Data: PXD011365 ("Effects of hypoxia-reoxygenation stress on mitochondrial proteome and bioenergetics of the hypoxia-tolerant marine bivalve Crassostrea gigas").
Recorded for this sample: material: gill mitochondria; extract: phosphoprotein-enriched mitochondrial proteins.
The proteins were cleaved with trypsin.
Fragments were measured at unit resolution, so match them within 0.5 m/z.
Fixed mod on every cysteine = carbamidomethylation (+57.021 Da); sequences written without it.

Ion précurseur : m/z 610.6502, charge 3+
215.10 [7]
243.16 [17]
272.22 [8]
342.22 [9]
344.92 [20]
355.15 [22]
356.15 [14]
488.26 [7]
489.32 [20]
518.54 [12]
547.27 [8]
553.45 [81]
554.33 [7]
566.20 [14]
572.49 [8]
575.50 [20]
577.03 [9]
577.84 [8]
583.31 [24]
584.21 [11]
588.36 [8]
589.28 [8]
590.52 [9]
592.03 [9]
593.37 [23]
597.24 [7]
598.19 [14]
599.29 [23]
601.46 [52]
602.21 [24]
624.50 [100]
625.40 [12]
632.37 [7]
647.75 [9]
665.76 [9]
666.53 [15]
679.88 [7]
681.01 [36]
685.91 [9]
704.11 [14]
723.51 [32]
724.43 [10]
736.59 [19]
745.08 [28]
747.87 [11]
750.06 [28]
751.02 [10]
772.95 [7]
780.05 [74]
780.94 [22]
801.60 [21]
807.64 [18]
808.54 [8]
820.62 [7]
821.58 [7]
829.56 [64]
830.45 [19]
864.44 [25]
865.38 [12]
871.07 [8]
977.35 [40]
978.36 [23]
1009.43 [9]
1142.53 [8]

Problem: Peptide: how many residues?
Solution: A total of 16 residues.

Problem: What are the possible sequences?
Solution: TAVIDHLNYDIKDQGK
Confidence: firm

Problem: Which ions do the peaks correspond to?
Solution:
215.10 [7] [?]
243.16 [17] [?]
272.22 [8] [b3]
342.22 [9] [?]
344.92 [20] [y6^2]
355.15 [22] [?]
356.15 [14] [?]
488.26 [7] [?]
489.32 [20] [?]
518.54 [12] [?]
547.27 [8] [?]
553.45 [81] [y14^3]
554.33 [7] [?]
566.20 [14] [?]
572.49 [8] [?]
575.50 [20] [y5]
577.03 [9] [?]
577.84 [8] [?]
583.31 [24] [?]
584.21 [11] [?]
588.36 [8] [?]
589.28 [8] [?]
590.52 [9] [?]
592.03 [9] [?]
593.37 [23] [?]
597.24 [7] [y10^2]
598.19 [14] [?]
599.29 [23] [?]
601.46 [52] [?]
602.21 [24] [?]
624.50 [100] [?]
625.40 [12] [?]
632.37 [7] [?]
647.75 [9] [?]
665.76 [9] [y11^2]
666.53 [15] [?]
679.88 [7] [?]
681.01 [36] [?]
685.91 [9] [?]
704.11 [14] [?]
723.51 [32] [y12^2]
724.43 [10] [?]
736.59 [19] [?]
745.08 [28] [?]
747.87 [11] [?]
750.06 [28] [b13^2]
751.02 [10] [?]
772.95 [7] [?]
780.05 [74] [y13^2]
780.94 [22] [?]
801.60 [21] [?]
807.64 [18] [?]
808.54 [8] [?]
820.62 [7] [y14-18^2]
821.58 [7] [?]
829.56 [64] [y14^2]
830.45 [19] [?]
864.44 [25] [b8]
865.38 [12] [b8 13C]
871.07 [8] [?]
977.35 [40] [?]
978.36 [23] [?]
1009.43 [9] [?]
1142.53 [8] [b10]

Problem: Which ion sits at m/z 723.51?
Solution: The peak at m/z 723.51 belongs to y12^2, i.e. the last 12 residues (DHLNYDIKDQGK), charge 2+.

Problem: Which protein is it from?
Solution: Dolichyl-diphosphooligosaccharide--protein glycosyltransferase 48 kDa subunit (A0A8W8K5P7), residues 128 to 143; it is shared, with other genes numbering 1.